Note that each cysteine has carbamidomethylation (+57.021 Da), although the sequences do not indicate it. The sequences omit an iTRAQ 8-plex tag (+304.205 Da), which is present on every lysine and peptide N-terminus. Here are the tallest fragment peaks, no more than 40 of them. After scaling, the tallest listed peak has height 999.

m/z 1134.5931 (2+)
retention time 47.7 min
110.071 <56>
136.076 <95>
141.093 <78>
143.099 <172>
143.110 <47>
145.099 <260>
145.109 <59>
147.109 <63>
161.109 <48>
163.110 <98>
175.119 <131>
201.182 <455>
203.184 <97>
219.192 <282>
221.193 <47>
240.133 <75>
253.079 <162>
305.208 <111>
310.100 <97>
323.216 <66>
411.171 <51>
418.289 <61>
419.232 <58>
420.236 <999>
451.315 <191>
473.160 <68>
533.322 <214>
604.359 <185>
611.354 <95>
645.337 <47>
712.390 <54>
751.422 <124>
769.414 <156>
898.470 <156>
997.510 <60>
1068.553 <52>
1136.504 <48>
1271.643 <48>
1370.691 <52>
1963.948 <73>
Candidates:
- N[Deamidated]LAFFSTNAVEGTCK	99%
PTMs: deamidation on N1; Chemical formula: C86[13C]14H158N24[15N]2O31S; Mass error: -0.0 ppm
Labelled peaks: 451.315 y1+, 611.354 y2+, 712.390 y3+, 769.414 y4+, 898.470 y5+, 997.510 y6+, 1068.553 y7+, 1370.691 y10+, 420.236 b1+, 533.322 b2+, 604.359 b3+, 751.422 b4+, 1271.643 b9+, 305.208 cleaved tag

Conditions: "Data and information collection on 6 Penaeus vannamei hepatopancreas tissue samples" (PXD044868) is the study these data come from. The sample was obtained from Penaeus vannamei. Sample details: material: hepatopancreas; treatment: white spot syndrome virus infection; time: 12 h post infection. Protease for the digest: trypsin. Data were collected on Q Exactive HF.